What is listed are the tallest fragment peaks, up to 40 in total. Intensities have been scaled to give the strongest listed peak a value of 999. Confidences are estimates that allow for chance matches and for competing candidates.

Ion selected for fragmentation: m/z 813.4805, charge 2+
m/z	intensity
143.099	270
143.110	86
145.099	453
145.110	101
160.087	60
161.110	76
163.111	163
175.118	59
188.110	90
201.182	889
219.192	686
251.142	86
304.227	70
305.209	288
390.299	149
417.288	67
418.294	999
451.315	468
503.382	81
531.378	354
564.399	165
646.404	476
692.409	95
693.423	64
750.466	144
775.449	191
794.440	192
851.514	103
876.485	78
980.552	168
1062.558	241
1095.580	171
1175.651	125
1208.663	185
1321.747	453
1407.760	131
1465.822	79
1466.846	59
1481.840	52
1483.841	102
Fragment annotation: 451.315 is y1 +K[iTRAQ8plex] | 564.399 is y2 +I | 750.466 is y4 +GE | 851.514 is y5 +T | 980.552 is y6 +E | 1095.580 is y7 +D | 1208.663 is y8 +I | 418.294 is b1 +[iTRAQ8plex]-L | 531.378 is b2 +I | 646.404 is b3 +D | 775.449 is b4 +E | 876.485 is b5 +T | 1062.558 is b7 +GE | 1175.651 is b8 +I | 390.299 is a1 | 503.382 is a2 | 305.209 is cleaved tag
Best candidate: [iTRAQ8plex]-LIDETGEIK[iTRAQ8plex]
Confidence: very strong
Elemental formula: C58[13C]14H124N16[15N]2O23; Theoretical neutral mass: 1624.9497 Da; Precursor mass error: -2.0 ppm; Share of listed intensity explained: 50%; Bond coverage: 7 of 8; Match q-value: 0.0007; Protein match: Putative E3 ubiquitin-protein ligase KEG (C7M84_008864, A0A3R7PI70); Position in protein: 36-44; Organism: Penaeus vannamei; Measured neutral mass: 1624.946 Da; Order taken from the database: G6-E7

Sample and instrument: Sample species: Penaeus vannamei. Sample conditions: material: hepatopancreas; treatment: white spot syndrome virus infection; time: 12 h post infection. The proteins were cleaved with trypsin. The instrument was Q Exactive HF.